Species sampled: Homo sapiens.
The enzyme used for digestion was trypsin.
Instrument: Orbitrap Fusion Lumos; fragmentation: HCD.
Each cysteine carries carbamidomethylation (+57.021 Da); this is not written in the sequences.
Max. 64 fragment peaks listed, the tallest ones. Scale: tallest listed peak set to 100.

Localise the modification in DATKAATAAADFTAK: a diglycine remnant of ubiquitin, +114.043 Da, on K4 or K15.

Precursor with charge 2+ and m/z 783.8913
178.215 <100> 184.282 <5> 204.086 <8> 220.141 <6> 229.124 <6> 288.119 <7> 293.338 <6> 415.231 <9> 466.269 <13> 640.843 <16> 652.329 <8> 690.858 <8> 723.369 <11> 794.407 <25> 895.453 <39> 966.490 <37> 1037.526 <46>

K4 accounts for y9 at 895.453, y10 at 966.490 and y11 at 1037.526, which K15 cannot do. Localized to K4: DATK(+114.04)AATAAADFTAK.

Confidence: confident, 99%
Identified fragments: 288.12 is b3; 415.23 is ATK(+114.04) internal; 466.27 is y4; 652.33 is y6; 690.86 is y13^2+; 723.37 is y7; 794.41 is y8; 895.45 is y9; 966.49 is y10; 1037.53 is y11